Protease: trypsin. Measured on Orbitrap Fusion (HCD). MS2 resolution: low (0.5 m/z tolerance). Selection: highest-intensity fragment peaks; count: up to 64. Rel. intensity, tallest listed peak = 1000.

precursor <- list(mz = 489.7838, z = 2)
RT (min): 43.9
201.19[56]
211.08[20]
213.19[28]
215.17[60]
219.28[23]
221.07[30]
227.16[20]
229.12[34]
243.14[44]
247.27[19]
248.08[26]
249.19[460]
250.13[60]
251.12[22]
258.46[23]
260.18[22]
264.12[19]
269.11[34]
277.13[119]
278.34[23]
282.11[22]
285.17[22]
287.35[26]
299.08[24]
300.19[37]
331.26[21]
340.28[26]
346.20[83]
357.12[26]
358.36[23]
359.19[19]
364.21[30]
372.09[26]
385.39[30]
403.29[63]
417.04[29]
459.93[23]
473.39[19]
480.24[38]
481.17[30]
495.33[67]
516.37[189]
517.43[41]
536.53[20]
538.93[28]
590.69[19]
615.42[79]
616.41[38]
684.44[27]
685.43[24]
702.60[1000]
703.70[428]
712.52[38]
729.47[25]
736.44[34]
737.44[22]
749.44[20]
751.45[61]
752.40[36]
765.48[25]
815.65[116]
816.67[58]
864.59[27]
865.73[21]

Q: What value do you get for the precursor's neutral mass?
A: First m/z − 1.00728, then × 2: 977.553 Da.

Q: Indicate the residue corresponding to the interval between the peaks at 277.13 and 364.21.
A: The spacing of 87.08 matches serine (S), whose residue mass is 87.03.

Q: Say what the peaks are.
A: 403.29 y3 | 516.37 y4 | 615.42 y5 | 702.60 y6 | 815.65 y7 | 277.13 b2 | 364.21 b3 | 684.44 y6-H2O | 346.20 b3-H2O | 249.19 a2 | 517.43 y4 M+1 | 616.41 y5 M+1 | 703.70 y6 M+1 | 816.67 y7 M+1

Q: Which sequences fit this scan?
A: YLSVIVER (99%)

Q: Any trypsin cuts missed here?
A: No missed cleavages.

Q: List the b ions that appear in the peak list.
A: b2 and b3.